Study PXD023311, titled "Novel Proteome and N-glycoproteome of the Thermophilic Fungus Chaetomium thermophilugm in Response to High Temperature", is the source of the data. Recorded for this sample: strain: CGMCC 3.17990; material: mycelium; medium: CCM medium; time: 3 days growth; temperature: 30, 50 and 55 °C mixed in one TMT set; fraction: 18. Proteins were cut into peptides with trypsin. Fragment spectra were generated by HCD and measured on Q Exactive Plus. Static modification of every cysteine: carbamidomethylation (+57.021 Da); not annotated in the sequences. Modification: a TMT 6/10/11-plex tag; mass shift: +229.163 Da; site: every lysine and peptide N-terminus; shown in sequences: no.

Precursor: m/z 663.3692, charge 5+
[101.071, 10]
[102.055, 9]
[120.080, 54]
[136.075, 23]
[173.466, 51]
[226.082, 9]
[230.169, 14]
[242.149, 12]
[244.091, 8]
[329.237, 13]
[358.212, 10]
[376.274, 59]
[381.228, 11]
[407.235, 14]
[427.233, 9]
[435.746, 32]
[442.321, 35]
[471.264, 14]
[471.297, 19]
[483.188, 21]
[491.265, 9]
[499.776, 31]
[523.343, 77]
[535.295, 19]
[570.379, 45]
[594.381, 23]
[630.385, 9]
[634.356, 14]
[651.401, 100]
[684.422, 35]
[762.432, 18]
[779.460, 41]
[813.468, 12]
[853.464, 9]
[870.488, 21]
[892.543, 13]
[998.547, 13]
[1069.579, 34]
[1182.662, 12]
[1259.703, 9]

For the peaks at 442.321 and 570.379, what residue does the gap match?
Peak-to-peak difference 128.058; matches glutamine (Q), residue mass 128.059.

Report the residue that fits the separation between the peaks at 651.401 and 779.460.
Observed difference: 128.059. Matching residue: glutamine (Q). Residue mass: 128.059.

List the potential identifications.
VIQNEGAGALLTGVGPTFVGYFLQGAFK
Match probability: 0.99

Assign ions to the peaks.
101.071 (imm(Q)), 102.055 (imm(E)), 120.080 (imm(F)), 136.075 (imm(Y)), 226.082 (int(NE-H2O)), 230.169 (tag ion), 242.149 (int(IQ)), 244.091 (int(NE)), 329.237 (b1), 376.274 (y1), 442.321 (b2), 523.343 (y2), 570.379 (b3), 594.381 (y3), 651.401 (y4), 684.422 (b4), 762.432 (y5-NH3), 779.460 (y5), 813.468 (b5), 853.464 (b6-NH3), 870.488 (b6), 892.543 (y6), 998.547 (b8), 1069.579 (b9), 1182.662 (b10), 1259.703 (y9)

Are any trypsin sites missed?
Missed sites: 0.

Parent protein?
Putative mitochondrial phosphate carrier protein (CTHT_0005820, G0RY88, Chaetomium thermophilum), residues 61 to 88.

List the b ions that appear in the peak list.
b1, b2, b3, b4, b5, b6, b8, b9 and b10.

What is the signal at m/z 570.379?
Assignment for m/z 570.379: b3, i.e. the first 3 residues (VIQ), charge 1+.